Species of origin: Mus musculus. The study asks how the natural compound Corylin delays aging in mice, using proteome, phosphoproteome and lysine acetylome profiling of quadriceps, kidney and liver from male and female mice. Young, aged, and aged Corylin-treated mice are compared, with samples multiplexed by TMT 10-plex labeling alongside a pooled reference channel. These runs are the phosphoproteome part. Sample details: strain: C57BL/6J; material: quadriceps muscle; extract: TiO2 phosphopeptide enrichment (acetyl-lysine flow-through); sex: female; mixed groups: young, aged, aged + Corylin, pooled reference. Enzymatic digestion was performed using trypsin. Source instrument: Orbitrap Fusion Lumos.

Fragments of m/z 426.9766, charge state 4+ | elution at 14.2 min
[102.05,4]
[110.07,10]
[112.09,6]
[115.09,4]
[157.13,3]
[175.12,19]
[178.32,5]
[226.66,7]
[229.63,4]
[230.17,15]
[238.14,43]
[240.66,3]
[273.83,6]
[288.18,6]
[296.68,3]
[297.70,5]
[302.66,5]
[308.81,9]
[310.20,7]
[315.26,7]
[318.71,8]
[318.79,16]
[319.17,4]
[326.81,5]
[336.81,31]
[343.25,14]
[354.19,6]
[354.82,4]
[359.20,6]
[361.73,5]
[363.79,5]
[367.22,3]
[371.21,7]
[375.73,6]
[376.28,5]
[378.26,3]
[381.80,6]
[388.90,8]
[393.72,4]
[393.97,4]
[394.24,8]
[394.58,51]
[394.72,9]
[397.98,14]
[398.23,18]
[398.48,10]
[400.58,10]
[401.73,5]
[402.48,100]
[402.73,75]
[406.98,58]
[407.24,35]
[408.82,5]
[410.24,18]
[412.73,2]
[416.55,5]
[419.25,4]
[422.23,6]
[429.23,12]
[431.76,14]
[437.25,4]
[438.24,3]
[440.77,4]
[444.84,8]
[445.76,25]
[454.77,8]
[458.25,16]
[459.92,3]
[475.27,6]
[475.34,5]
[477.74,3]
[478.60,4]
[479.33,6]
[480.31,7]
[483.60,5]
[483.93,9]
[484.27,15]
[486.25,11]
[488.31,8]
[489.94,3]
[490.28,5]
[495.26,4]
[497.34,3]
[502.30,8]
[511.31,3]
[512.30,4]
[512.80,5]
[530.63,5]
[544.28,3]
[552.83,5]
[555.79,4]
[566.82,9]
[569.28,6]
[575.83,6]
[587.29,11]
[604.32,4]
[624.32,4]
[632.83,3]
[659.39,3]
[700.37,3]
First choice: [+229.1629]-IHRNS[+79.9663]AIESGRR - 0.99
PTMs: a TMT 6/10/11-plex tag on the N-terminus and phosphorylation on S5
Calculated monoisotopic mass: 1703.8784 Da
Precursor mass error: -0.6 ppm
Explained intensity: 47%
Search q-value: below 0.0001
From protein: Myeloid leukemia factor 1 (Mlf1, Q9QWV4)
Protein positions: 236-247
Organism: Mus musculus
Observed mass: 1703.877 Da
Stretches of unproven order: S9-R11
Labelled peaks: prec-H3PO4^4+ 402.48; prec-H3PO4^4+ iso1 402.73; y4^2+ 238.14; b6-H3PO4^2+ 445.76; y1 175.12; b5-H3PO4^2+ 410.24; y4-NH3 458.25; cleaved tag 230.17; b1 343.25; y8-H3PO4^2+ 429.23; y5-NH3 587.29; y9-H3PO4^2+ 486.25; imm. H 110.07; y7^2+ 394.72; b8-H3PO4^2+ 566.82; b7-H3PO4^2+ 502.30; b3^2+ 318.71; b3-NH3^2+ 310.20; y3-NH3 371.21; b2 480.31; a1 315.26; imm. R-NH3 112.09; b4^2+ 375.73; y4 475.27; y6^2+ 359.20; y5^2+ 302.66; y5 604.32; y4-NH3^2+ 229.63; imm. E 102.05; b4-NH3^2+ 367.22; y6-NH3 700.37; y11-H3PO4^2+ 632.83; b2^2+ 240.66